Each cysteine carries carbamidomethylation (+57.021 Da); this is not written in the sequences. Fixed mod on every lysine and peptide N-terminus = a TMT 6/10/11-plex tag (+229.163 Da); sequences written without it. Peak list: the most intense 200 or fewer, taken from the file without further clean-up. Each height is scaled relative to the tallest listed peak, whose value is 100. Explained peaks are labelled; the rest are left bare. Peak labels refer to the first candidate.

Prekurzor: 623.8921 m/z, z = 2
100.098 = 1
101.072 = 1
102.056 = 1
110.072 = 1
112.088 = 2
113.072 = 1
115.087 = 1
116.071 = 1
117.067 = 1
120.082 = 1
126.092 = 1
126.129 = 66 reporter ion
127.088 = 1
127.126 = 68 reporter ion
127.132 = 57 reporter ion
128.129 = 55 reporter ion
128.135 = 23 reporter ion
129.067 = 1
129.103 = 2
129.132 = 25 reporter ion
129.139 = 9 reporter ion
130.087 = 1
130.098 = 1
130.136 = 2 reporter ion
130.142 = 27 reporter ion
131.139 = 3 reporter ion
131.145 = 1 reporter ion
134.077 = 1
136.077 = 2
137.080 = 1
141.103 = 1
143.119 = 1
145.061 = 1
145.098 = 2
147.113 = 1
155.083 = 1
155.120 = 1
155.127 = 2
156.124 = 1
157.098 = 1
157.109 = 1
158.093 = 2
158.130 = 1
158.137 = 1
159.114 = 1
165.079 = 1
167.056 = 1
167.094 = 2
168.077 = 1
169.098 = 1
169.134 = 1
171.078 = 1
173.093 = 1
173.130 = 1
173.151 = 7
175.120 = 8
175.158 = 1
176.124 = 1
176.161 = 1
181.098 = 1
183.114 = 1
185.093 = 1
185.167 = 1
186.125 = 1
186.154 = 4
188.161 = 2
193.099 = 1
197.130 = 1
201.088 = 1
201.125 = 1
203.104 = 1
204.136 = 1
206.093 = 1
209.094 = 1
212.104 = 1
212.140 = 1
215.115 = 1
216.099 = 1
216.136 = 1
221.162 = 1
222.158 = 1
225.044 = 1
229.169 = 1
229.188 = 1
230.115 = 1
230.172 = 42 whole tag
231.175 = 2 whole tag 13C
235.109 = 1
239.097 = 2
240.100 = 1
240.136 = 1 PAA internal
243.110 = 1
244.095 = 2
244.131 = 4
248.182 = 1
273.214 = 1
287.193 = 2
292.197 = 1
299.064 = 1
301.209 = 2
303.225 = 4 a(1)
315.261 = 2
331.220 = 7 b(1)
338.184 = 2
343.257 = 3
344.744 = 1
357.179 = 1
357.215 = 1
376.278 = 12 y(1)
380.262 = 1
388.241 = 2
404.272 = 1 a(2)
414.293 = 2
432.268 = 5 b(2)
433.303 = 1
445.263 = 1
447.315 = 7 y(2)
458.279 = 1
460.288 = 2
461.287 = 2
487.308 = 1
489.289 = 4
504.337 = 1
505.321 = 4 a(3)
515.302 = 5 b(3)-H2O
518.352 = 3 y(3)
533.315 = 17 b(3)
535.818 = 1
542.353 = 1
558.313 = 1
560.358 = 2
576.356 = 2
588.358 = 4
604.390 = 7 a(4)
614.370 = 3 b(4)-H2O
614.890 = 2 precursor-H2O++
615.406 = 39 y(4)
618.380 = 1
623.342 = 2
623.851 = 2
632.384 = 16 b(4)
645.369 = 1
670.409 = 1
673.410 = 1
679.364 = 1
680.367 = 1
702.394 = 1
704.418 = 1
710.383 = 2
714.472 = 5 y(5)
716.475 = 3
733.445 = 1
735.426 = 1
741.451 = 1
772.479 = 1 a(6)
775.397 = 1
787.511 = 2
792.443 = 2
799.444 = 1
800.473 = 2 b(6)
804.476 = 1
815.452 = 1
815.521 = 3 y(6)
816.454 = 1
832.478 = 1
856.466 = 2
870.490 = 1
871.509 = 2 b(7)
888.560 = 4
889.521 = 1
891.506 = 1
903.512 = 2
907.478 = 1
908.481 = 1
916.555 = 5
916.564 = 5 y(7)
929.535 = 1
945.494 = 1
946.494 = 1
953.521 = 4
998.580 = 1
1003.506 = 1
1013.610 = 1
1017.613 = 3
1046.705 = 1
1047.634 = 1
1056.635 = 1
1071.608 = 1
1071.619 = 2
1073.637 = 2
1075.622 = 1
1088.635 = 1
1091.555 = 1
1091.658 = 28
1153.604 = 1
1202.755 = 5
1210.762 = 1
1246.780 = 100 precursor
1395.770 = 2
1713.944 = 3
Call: TTTVPAAK
Estimated confidence: very high
Chemical formula: C50[13C]8H101N11[15N]2O16
Calculated mass: 1245.7698 Da
Share of listed intensity explained: 74%
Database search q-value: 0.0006
Neutral mass: 1245.770 Da

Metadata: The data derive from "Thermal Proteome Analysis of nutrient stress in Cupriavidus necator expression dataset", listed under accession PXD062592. This one is from Cupriavidus necator H16. Digestion of the proteins employed trypsin. The data come from Q Exactive. These are deconvoluted peaks, so an ion of higher charge, the precursor included, can appear at its 1+ m/z.